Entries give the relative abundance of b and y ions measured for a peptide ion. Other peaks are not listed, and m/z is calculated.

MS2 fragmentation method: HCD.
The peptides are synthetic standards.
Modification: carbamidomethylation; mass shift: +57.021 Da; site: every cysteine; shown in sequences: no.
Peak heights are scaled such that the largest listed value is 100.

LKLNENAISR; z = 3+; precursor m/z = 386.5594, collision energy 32
1. 262.1510 = 100 "y2"
2. 375.2350 = 60 "y3"
3. 446.2722 = 34 "y4"
4. 175.1190 = 23 "y1"
5. 560.3151 = 11 "y5"
6. 242.1863 = 9 "b2"
7. 803.4006 = 5 "y7"
8. 598.3559 = 4 "b5"
9. 355.2704 = 3 "b3"
10. 469.3133 = 3 "b4"
11. 522.7935 = 3 "y9²⁺"
12. 689.3577 = 3 "y6"
13. 712.3988 = 3 "b6"
14. 783.4359 = 3 "b7"
15. 188.1212 = 2 "y3²⁺"
16. 916.4847 = 2 "y8"

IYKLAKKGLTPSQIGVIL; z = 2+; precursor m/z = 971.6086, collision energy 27
1. 849.5193 = 100 "b16²⁺"
2. 906.0613 = 66 "b17²⁺"
3. 799.9850 = 35 "b15²⁺"
4. 771.4743 = 30 "b14²⁺"
5. 1116.7140 = 19 "b10"
6. 714.9323 = 14 "b13²⁺"
7. 826.5033 = 14 "y8"
8. 518.3337 = 12 "b4"
9. 589.3708 = 11 "b5"
10. 1015.6663 = 10 "b9"
11. 245.1860 = 6 "y2"
12. 1428.8573 = 6 "b13"
13. 277.1547 = 5 "b2"
14. 717.4658 = 5 "b6"
15. 845.5607 = 5 "b7"
16. 927.5510 = 5 "y9"
17. 405.2496 = 4 "b3"
18. 1424.8835 = 4 "y14"
19. 915.0666 = 3 "y17²⁺"
20. 1225.7515 = 3 "y12"
21. 1541.9414 = 3 "b14"
22. 514.3599 = 2 "y5"
23. 1353.8464 = 2 "y13"
24. 1698.0312 = 2 "b16"

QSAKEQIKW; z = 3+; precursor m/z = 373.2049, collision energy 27
1. 457.2587 = 100 "b8²⁺"
2. 333.1921 = 86 "y2"
3. 205.0972 = 81 "y1"
4. 451.7584 = 72 "y7²⁺"
5. 495.2744 = 60 "y8²⁺"
6. 416.2398 = 51 "y6²⁺"
7. 446.2762 = 37 "y3"
8. 544.2725 = 35 "b5"
9. 703.3774 = 23 "y5"
10. 352.1923 = 19 "y5²⁺"
11. 574.3348 = 13 "y4"
12. 831.4723 = 6 "y6"
13. 216.0979 = 4 "b2"
14. 223.6417 = 2 "y3²⁺"
15. 272.6399 = 2 "b5²⁺"
16. 287.1350 = 1 "b3"
17. 287.6710 = 1 "y4²⁺"

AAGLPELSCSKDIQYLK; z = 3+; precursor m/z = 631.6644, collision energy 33
1. 790.9031 = 100 "y13²⁺"
2. 200.1030 = 58 "b3"
3. 677.8554 = 21 "y11²⁺"
4. 143.0815 = 20 "b2"
5. 742.3767 = 13 "y12²⁺"
6. 1241.6195 = 13 "y10"
7. 147.1128 = 11 "y1"
8. 664.4028 = 9 "y5"
9. 875.9558 = 9 "y15²⁺"
10. 994.5568 = 9 "y8"
11. 260.1969 = 8 "y2"
12. 423.2602 = 8 "y3"
13. 621.3134 = 7 "y10²⁺"
14. 779.4298 = 7 "y6"
15. 1154.5874 = 7 "y9"
16. 1354.7035 = 7 "y11"
17. 313.1870 = 6 "b4"
18. 551.3188 = 6 "y4"
19. 577.7974 = 2 "y9²⁺"

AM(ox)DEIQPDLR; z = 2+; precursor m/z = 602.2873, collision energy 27
1. 500.2827 = 100 "y4"
2. 985.4949 = 83 "y8"
3. 628.3413 = 53 "y5"
4. 741.4254 = 39 "y6"
5. 219.0798 = 30 "b2"
6. 463.1493 = 30 "b4"
7. 288.2030 = 17 "y2"
8. 334.1067 = 17 "b3"
9. 870.4680 = 17 "y7"
10. 576.2334 = 14 "b5"
11. 704.2920 = 11 "b6"
12. 175.1190 = 6 "y1"
13. 566.7688 = 5 "y9²⁺"
14. 403.2299 = 3 "y3"